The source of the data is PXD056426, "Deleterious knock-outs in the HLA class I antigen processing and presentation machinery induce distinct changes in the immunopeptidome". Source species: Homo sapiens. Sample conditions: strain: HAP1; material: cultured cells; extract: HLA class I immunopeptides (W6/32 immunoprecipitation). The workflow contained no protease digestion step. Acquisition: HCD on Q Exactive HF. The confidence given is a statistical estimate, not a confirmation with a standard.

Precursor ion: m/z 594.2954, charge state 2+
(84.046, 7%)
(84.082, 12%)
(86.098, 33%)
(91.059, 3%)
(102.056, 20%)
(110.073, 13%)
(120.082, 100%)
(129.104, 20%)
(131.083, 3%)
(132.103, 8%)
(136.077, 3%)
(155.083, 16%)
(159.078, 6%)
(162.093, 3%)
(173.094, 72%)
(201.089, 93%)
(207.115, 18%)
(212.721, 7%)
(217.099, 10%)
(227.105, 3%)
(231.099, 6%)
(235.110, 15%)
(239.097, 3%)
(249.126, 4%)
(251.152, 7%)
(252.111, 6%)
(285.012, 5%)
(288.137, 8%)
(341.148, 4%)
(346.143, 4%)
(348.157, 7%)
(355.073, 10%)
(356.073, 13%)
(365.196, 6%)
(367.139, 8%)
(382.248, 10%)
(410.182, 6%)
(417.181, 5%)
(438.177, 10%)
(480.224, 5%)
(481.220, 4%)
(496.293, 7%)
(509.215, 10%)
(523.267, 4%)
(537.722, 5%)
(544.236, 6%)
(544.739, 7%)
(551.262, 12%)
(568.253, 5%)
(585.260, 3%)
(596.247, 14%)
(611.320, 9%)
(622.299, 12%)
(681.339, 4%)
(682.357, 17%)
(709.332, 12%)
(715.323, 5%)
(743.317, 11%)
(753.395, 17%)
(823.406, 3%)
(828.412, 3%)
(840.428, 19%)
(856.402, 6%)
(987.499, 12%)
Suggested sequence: AEFSAADNHIL 0.99
PTMs: none | Formula: C52H78N14O18 | Precursor mass error: +12.1 ppm | Share of listed intensity explained: 68% | Backbone bonds with an ion: 8 of 10 | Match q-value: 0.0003 | Protein: Transcription factor Dp-1 (TFDP1, Q14186) | Location: 144-154 | Organism: Homo sapiens | Precursor neutral mass: 1186.576 Da | Order not shown by the fragments: A1-E2, H9-I10
Peak annotations: {"y1 +L": 132.103, "y3 +HI": 382.248, "y4 +N": 496.293, "y5 +D": 611.320, "y6 +A": 682.357, "y7 +A": 753.395, "y8 +S": 840.428, "y9 +F": 987.499, "b2 +AE": 201.089, "b3 +F": 348.157, "y8-NH3": 823.406, "b4-H2O": 417.181, "a2": 173.094, "int SA-CO": 131.083, "int SA": 159.078, "int FS-CO": 207.115, "int FS-H2O": 217.099, "int FS": 235.110, "int HI": 251.152, "int NH": 252.111, "int NHI": 365.196, "int DNH": 367.139, "int ADNH": 438.177, "int DNHI": 480.224, "immonium E-H2O": 84.046, "immonium L/I": 86.098, "immonium E": 102.056, "immonium H": 110.073, "immonium F": 120.082}